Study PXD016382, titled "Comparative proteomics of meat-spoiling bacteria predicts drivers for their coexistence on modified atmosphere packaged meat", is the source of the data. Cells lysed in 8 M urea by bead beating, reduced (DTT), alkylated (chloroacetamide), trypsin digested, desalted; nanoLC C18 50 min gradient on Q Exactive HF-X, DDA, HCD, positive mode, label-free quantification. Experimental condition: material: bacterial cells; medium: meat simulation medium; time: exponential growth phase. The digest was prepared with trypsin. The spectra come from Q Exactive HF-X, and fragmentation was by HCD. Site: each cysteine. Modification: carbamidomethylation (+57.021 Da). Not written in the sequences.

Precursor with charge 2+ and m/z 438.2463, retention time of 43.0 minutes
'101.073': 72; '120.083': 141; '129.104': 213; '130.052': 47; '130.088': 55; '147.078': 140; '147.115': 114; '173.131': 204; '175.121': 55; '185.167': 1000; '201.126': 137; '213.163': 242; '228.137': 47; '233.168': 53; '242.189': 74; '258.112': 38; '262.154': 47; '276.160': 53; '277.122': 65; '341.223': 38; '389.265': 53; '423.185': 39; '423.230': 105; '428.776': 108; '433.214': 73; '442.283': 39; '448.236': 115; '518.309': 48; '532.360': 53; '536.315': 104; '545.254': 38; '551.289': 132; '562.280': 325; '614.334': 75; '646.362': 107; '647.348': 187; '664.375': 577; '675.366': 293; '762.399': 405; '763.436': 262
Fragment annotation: 173.131 a2, 175.121 y1, 201.126 b2, 262.154 y2, 448.236 y3, 545.254 y4-NH3, 562.280 y4, 614.334 b5, 675.366 y5, 762.399 y6
Match: LSINWSR
How sure: 0.99
Modifications: none
Chemical formula: C39H62N12O11
Error: +13.6 ppm
Neutral mass: 874.478 Da
Order not shown by the fragments: none